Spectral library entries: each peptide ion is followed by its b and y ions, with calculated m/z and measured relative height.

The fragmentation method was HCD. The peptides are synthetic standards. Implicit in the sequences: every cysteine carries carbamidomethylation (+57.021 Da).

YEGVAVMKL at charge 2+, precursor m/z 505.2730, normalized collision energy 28
[
"717.433","100.00" [y7]
"293.113","62.99" [b2]
"561.343","37.99" [y5]
"260.197","30.00" [y2]
"350.135","28.00" [b3]
"391.237","27.00" [y3]
"846.475","25.00" [y8]
"490.306","12.00" [y4]
"660.411","6.00" [y6]
"449.203","5.00" [b4]
"132.102","4.00" [y1]
"520.240","4.00" [b5]
"619.309","4.00" [b6]
"359.220","2.00" [y7(2+)]
"750.349","1.00" [b7]
]

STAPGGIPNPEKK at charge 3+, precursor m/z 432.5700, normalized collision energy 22
[
"518.793","100.00" [y10(2+)]
"554.311","68.99" [y11(2+)]
"356.703","16.00" [y6(2+)]
"189.087","15.00" [b2]
"712.399","14.00" [y6]
"470.267","5.00" [y9(2+)]
"501.303","5.00" [y4]
"604.835","4.00" [y12(2+)]
"275.208","3.00" [y2]
"147.113","2.00" [y1]
"251.155","2.00" [y4(2+)]
"260.124","2.00" [b3]
"471.220","2.00" [b6]
"939.526","2.00" [y9]
"584.304","1.00" [b7]
"615.346","1.00" [y5]
]

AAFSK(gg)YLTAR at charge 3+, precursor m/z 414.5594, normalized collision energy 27
[
"347.204","100.00" [y3]
"623.351","75.00" [y5]
"460.288","73.00" [y4]
"143.081","31.01" [b2]
"476.764","27.00" [y7(2+)]
"550.298","26.00" [y8(2+)]
"175.119","22.00" [y1]
"246.156","17.00" [y2]
"433.248","14.00" [y6(2+)]
"782.383","13.00" [b6]
"952.521","12.00" [y7]
"865.489","11.00" [y6]
"619.320","6.00" [b5]
"290.150","5.00" [b3]
"585.817","4.00" [y9(2+)]
"174.106","3.00" [y3(2+)]
"230.648","2.00" [y4(2+)]
"377.182","2.00" [b4]
]

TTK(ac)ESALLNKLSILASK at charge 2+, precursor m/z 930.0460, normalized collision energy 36
[
"234.145","100.00" [y2]
"973.604","77.98" [y9]
"418.266","66.99" [y4]
"305.182","64.99" [y3]
"1086.688","52.98" [y10]
"731.466","49.00" [y7]
"1357.841","47.00" [y13]
"618.382","43.99" [y6]
"373.208","39.99" [b3]
"147.113","38.99" [y1]
"1486.884","21.00" [y14]
"1199.772","18.99" [y11]
"828.998","18.01" [y15(2+)]
"502.251","17.00" [b4]
"531.350","13.00" [y5]
"859.561","13.00" [y8]
"1270.809","13.00" [y12]
"773.404","12.00" [b7]
]

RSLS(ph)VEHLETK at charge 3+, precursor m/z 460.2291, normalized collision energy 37
[
"248.160","100.00" [y2]
"147.113","85.99" [y1]
"627.346","75.98" [y5]
"490.287","62.01" [y4]
"357.224","39.99" [b3]
"314.177","38.99" [y5(2+)]
"377.203","22.00" [y3]
"244.140","20.00" [b2]
"752.334","16.00" [b6]
"756.389","14.00" [y6]
"445.200","13.00" [b7(2+)]
]

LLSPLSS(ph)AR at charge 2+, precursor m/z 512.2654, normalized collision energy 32
[
"227.175","100.00" [b2]
"355.665","91.02" [y6(2+)]
"710.323","60.99" [y6]
"797.355","56.01" [y7]
"399.181","30.00" [y7(2+)]
"246.156","26.00" [y2]
"613.271","26.00" [y5]
"314.207","24.00" [b3]
"500.186","20.00" [y4]
"175.119","11.00" [y1]
"910.439","11.00" [y8]
"307.139","5.00" [y5(2+)]
"413.154","4.00" [y3]
]

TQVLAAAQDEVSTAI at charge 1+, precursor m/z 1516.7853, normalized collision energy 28
[
"1027.505","100.00" [b10]
"1126.574","89.99" [b11]
"584.340","81.01" [b6]
"655.377","62.01" [b7]
"513.303","42.99" [b5]
"783.436","39.99" [b8]
"898.463","20.00" [b9]
"230.114","18.99" [b2]
"329.182","17.00" [b3]
]

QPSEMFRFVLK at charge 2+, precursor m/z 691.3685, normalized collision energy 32
[
"618.316","100.00" [b10(2+)]
"147.113","92.87" [y1]
"260.197","78.56" [y2]
"1156.618","78.56" [y9]
"809.503","35.72" [y6]
"940.544","28.56" [y7]
"578.813","21.42" [y9(2+)]
"627.339","21.42" [y10(2+)]
"662.435","14.28" [y5]
"1069.586","14.28" [y8]
"506.334","7.14" [y4]
"1122.540","7.14" [b9]
"1235.624","7.14" [b10]
]

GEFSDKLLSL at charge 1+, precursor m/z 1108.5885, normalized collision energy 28
[
"777.378","100.00" [b7]
"890.462","79.98" [b8]
"977.494","30.00" [b9]
"664.294","18.99" [b6]
"536.199","15.00" [b5]
"573.397","11.00" [y5]
"334.140","7.00" [b3]
"421.172","7.00" [b4]
"922.524","6.00" [y8]
"775.456","4.00" [y7]
"688.424","3.00" [y6]
"187.071","2.00" [b2]
]

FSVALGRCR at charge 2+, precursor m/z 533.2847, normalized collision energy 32
[
"235.108","100.00" [b2]
"459.751","75.93" [y8(2+)]
"416.235","65.04" [y7(2+)]
"175.119","55.42" [y1]
"405.213","39.77" [b4]
"548.272","36.13" [y4]
"334.176","34.94" [b3]
"366.700","34.94" [y6(2+)]
"732.393","33.74" [y6]
"335.150","24.10" [y2]
"661.356","21.69" [y5]
"331.182","16.87" [y5(2+)]
"891.451","13.26" [b8]
"731.420","12.05" [b7]
"831.462","10.85" [y7]
"274.640","7.23" [y4(2+)]
"918.494","7.23" [y8]
"491.251","3.61" [y3]
"575.319","2.41" [b6]
]

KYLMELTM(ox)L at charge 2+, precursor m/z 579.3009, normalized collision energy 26
[
"279.137","100.00" [y2]
"879.464","86.87" [b7]
"1026.500","81.84" [b8]
"778.417","73.73" [b6]
"380.185","56.54" [y3]
"665.333","54.54" [b5]
"132.102","40.41" [y1]
"536.290","37.38" [b4]
"513.754","29.30" [b8(2+)]
"405.250","20.20" [b3]
"493.269","20.20" [y4]
"440.236","13.13" [b7(2+)]
"753.352","12.12" [y6]
"292.166","9.09" [b2]
"622.312","8.08" [y5]
]